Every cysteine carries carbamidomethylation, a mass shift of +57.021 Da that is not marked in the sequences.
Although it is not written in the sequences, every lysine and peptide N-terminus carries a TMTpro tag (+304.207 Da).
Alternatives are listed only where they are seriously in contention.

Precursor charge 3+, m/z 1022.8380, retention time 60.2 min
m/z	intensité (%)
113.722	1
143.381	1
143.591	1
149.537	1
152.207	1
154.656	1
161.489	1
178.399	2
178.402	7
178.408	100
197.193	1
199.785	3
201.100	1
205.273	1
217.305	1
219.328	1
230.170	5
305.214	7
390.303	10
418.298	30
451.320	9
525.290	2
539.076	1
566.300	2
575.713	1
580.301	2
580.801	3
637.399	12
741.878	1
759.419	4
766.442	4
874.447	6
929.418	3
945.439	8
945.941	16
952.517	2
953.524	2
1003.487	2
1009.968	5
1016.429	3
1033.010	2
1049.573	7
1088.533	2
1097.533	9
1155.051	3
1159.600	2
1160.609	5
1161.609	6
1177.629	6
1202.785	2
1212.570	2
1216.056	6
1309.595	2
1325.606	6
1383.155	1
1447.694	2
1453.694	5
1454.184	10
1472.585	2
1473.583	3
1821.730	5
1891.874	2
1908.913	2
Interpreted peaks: 451.320 -> y1 +K, 637.399 -> y2 +W, 766.442 -> y3 +E, 952.517 -> y4 +W, 1049.573 -> y5 +P, 525.290 -> y5 2+, 1177.629 -> y6 +Q, 418.298 -> b1 +L, 759.419 -> b4 +PED, 874.447 -> b5 +D, 1003.487 -> b6 +E, 1159.600 -> b7 +R, 580.301 -> b7 2+, 741.878 -> b10 2+ +PPE, 945.439 -> b13 2+ +EYD, 1160.609 -> y6-NH3, 580.801 -> y6-NH3 2+, 945.941 -> y12-NH3 2+, 390.303 -> a1, 305.214 -> intact tag, 1161.609 -> y6-NH3 iso1
Ranking: {"LPEDDERPPEEYDQPWEWK": "secure, 99%"}
Chemical formula: C127[13C]14H202N28[15N]4O44; Precursor error: +0.6 ppm; Backbone bonds with an ion: 12 of 18; Source protein: SH2 domain-containing adapter protein F (SHF, Q7M4L6); Location: 190-208; Organism: Homo sapiens; Neutral mass: 3065.492 Da; Stretches of unproven order: P2-D4, P8-E10, E11-D13

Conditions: Material from Homo sapiens was analysed. Proteins were cut into peptides with trypsin. Spectra were acquired by HCD fragmentation; the instrument was Orbitrap Fusion Lumos.